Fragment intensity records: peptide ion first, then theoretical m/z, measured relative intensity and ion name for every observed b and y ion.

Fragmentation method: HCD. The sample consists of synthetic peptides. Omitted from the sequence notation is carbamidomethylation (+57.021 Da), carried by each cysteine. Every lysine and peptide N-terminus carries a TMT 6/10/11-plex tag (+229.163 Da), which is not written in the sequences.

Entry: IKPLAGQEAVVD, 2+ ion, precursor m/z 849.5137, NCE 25
233.1132 [300] [y2];
343.2543 [200] [b1];
583.8867 [500] [b7^2];
648.4080 [2200] [b8^2];
683.9266 [6499] [b9^2];
700.5121 [600] [b2];
733.4608 [10000] [b10^2];
782.9950 [4600] [b11^2];
910.6490 [100] [b4];
981.6861 [200] [b5];
998.5153 [200] [y10];
1038.7075 [100] [b6];
1295.8087 [100] [b8];
1366.8458 [200] [b9]

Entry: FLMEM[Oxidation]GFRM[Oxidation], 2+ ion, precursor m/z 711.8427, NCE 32
166.0532 [2500] [y1];
377.2386 [6250] [b1];
490.3227 [5000] [b2];
621.3632 [3750] [b3];
629.3197 [3750] [b8^2];
750.4058 [10000] [b4];
954.4626 [2500] [b6];
1101.5310 [1250] [b7]

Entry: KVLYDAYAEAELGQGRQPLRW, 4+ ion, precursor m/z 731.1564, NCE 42
205.0972 [300] [y1];
294.2177 [2400] [b1^2];
343.7519 [3000] [b2^2];
361.1983 [400] [y2];
400.2939 [2700] [b3^2];
456.7617 [200] [y7^2];
474.2823 [100] [y3];
481.8256 [800] [b4^2];
520.7911 [100] [y8^2];
539.3391 [10000] [b5^2];
549.3018 [200] [y9^2];
571.3351 [1400] [y4];
574.8576 [5200] [b6^2];
587.4281 [900] [b1];
605.8438 [1100] [y10^2];
656.3893 [3000] [b7^2];
686.4965 [400] [b2];
691.9078 [2400] [b8^2];
699.3937 [500] [y5];
705.8837 [800] [y12^2];
756.4291 [1801] [b9^2];
770.4050 [300] [y13^2];
791.9477 [600] [b10^2];
799.5806 [200] [b3];
805.9235 [500] [y14^2];
856.4690 [400] [b11^2];
887.4552 [700] [y15^2];
922.9738 [500] [y16^2];
980.4872 [200] [y17^2];
1062.0189 [200] [y18^2];
1077.6709 [600] [b5];
1118.5609 [100] [y19^2];
1148.7080 [300] [b6];
1311.7712 [100] [b7];
1382.8083 [100] [b8]

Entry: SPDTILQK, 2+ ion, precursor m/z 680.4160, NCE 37
317.2022 [10000] [b1];
376.2757 [6001] [y1];
504.3343 [5698] [y2];
529.2819 [7300] [b3];
617.4184 [5898] [y3];
630.3297 [3401] [b4];
730.5024 [1500] [y4];
743.4137 [3401] [b5];
831.5501 [4199] [y5];
856.4977 [2500] [b6];
946.5771 [800] [y6];
984.5563 [1700] [b7];
1043.6299 [6201] [y7]